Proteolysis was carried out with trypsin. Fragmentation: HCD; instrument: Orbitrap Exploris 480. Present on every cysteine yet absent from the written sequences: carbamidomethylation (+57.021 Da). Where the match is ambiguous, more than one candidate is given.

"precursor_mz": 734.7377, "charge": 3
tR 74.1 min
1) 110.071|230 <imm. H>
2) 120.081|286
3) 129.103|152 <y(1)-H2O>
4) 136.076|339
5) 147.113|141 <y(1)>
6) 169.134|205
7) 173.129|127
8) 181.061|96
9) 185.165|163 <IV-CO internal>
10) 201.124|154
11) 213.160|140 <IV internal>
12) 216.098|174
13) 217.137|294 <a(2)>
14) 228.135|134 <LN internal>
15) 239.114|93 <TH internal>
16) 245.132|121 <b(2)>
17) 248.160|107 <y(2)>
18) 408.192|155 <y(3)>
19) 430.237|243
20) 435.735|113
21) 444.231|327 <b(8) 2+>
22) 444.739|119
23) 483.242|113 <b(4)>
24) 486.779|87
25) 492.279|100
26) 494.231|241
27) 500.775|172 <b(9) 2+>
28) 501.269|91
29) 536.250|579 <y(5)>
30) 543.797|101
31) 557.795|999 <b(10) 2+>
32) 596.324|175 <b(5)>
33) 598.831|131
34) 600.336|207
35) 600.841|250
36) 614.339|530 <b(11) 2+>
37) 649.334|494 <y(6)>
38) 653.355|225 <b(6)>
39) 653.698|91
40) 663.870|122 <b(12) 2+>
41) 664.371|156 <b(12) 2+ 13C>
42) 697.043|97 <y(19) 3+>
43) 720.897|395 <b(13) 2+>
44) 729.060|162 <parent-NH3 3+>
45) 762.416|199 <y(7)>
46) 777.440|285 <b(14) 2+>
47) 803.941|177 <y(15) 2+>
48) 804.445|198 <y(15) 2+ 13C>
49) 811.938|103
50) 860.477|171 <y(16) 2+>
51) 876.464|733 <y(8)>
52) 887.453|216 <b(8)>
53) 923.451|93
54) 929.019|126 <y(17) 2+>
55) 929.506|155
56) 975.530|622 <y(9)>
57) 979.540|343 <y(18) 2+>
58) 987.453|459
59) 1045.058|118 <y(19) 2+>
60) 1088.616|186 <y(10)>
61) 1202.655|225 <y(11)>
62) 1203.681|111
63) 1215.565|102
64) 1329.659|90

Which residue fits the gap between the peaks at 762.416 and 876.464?
The observed gap, 114.048, agrees with the residue mass of asparagine (N), 114.043.

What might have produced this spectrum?
IMTHLGPHLNIVNLLGACTK
Assignment confidence: 0.99